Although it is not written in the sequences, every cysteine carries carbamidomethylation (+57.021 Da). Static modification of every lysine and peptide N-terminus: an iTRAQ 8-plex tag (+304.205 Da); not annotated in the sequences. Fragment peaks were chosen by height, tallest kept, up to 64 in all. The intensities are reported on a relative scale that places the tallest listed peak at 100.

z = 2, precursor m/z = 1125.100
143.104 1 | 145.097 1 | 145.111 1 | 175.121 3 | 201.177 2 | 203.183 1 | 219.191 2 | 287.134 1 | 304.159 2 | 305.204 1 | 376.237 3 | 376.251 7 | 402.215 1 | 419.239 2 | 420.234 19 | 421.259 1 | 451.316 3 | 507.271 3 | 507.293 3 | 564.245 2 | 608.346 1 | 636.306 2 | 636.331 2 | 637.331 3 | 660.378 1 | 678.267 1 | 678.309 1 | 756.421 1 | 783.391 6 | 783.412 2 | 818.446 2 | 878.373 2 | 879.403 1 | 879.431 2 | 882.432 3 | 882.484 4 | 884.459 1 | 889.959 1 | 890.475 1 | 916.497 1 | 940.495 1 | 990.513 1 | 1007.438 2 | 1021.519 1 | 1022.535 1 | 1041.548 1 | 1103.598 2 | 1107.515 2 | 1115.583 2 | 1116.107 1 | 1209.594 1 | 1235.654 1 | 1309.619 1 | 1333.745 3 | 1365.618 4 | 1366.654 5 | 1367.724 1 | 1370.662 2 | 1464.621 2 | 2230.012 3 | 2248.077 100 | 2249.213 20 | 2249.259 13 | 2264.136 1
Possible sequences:
1. DPNATIVMLATGTGIAPFR, probable, 90%
Mods: only the fixed ones; Elemental formula: C93[13C]7H165N26[15N]O29S; Calculated monoisotopic mass: 2248.2192 Da; Share of listed intensity explained: 20%; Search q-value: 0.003; Source protein: Ferredoxin--NADP reductase, chloroplastic (Ahy_A01g003976, A0A445EUV7); Protein positions: 209-227; Observed mass: 2248.185 Da; Stretches of unproven order: P2-I6, V7-M8, A10-T11, G12-T13, G14-A16, P17-F18
Matched peaks: 175.121: y1; 419.239: y3; 660.378: y6; 818.446: y8; 990.513: y10; 1103.598: y11; 1333.745: y13; 420.234: b1; 916.497: b6; 402.215: y3-NH3; 1116.107: prec-H2O++; 2249.213: prec
Probably mixed in: AMEFVGTTVESLNMEER/2 at m/z 1124.03, with 304.159: y2; 564.245: y4; 636.331: b3; 783.391: b4; 1007.438: y8; 1365.618: y12

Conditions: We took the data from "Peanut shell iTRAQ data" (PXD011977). The sample material stems from Arachis hypogaea. The sample: run type: fraction series; material: shell; extract: high-pH reversed-phase peptide fraction; itraq channels: mixed treatment conditions. The peptides come from proteins digested with trypsin. Mass spectrometer: TripleTOF 5600.